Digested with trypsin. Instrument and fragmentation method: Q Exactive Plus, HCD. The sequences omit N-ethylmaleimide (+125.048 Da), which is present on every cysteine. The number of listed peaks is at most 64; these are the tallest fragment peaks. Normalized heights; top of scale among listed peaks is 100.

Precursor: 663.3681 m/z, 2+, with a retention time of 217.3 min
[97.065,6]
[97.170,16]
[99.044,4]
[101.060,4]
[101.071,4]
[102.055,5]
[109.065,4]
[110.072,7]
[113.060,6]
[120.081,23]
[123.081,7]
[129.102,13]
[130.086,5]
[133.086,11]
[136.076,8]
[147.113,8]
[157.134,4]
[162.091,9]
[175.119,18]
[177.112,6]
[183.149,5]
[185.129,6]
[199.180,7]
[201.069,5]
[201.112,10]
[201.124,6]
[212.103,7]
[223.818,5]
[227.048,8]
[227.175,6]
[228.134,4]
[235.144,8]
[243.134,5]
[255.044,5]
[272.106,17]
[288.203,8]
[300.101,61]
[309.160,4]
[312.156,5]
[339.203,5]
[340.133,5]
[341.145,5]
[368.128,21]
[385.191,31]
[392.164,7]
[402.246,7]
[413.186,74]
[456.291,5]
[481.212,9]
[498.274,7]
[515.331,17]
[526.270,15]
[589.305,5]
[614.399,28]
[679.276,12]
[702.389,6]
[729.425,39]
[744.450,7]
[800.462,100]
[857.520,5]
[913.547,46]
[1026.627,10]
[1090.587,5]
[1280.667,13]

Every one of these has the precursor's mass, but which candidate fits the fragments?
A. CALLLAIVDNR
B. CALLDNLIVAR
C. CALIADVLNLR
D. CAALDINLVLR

Pick C, CALIADVLNLR. b and y ion matches: 7 for A, 7 for B, 12 for C and 5 for D.

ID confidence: very strong, 99%
Assigned peaks:
157.134: internal AL-CO
175.119: y1
185.129: internal AL
199.180: internal LI-CO
201.069: a1
227.175: internal LI
228.134: internal LN
272.106: a2
288.203: y2
300.101: b2
385.191: a3
402.246: y3
413.186: b3
498.274: a4
515.331: y4
526.270: b4
614.399: y5
729.425: y6
800.462: y7
913.547: y8
1026.627: y9